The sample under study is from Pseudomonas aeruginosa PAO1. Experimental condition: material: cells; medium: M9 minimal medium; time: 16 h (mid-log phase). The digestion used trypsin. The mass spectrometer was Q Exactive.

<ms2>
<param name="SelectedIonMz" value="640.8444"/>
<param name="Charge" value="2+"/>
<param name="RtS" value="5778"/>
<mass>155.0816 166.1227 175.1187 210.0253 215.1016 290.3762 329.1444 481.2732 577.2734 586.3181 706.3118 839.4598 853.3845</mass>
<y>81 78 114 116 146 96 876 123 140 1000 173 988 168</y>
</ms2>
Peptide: VDNIPGVPGVGEK (high, 90%)
Mods: none
Elemental formula: C56H93N15O19
Precursor mass error: -2.3 ppm
Explained intensity: 75%
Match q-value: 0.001
Source protein: DNA polymerase I (polA, Q9HT80)
Residues the ladder does not order: V1-D2, P5-V7, P8-K13
Fragment ions: y6 586.3181, y9 839.4598, b3 329.1444, b2 215.1016, internal PG 155.0816